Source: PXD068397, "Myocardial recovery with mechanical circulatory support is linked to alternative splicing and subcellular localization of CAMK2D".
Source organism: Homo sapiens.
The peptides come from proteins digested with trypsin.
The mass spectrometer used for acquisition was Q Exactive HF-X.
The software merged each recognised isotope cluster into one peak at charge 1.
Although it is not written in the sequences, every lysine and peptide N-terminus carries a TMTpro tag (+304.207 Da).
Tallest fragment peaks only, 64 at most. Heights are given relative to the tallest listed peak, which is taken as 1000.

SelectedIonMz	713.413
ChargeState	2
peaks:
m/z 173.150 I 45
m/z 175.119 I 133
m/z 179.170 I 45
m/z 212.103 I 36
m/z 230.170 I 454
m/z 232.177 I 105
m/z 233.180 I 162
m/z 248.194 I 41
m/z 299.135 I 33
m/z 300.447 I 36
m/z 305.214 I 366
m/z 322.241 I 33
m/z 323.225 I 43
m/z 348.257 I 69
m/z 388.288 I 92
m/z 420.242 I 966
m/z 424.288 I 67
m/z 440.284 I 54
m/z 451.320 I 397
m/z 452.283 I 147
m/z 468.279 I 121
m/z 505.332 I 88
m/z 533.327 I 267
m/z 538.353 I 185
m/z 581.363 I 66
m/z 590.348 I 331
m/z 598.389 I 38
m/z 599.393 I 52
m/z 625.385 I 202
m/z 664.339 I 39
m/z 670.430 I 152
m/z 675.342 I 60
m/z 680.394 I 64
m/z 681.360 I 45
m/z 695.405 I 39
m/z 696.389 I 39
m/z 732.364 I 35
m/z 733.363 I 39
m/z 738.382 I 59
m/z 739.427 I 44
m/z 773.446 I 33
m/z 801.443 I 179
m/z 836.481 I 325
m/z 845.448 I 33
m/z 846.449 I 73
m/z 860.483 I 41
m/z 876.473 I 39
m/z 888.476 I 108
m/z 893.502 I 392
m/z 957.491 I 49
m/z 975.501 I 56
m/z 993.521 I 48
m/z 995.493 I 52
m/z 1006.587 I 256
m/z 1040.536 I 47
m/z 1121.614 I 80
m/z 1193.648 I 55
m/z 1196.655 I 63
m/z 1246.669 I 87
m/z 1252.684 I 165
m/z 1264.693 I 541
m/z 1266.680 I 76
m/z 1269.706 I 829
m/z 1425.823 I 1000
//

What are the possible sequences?
#1 DLGPNSSK 99%

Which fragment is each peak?
y1 (451.32), y2 (538.35), y3 (625.39), y4 (739.43), y5 (836.48), y6 (893.50), y7 (1006.59), b1 (420.24), b2 (533.33), b3 (590.35), b5 (801.44), b6 (888.48), b7 (975.50), y6-NH3 (876.47), b7-H2O (957.49), a2 (505.33), a5 (773.45), a6 (860.48), precursor (1425.82), int(PNS) (299.14), whole tag (305.21)

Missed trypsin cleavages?
There are none.

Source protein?
Calpain-1 catalytic subunit (CAPN1, P07384), residues 72 to 79.

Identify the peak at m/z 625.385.
Peak at m/z 625.385, assigned y3: the last 3 residues (SSK), charge 1+.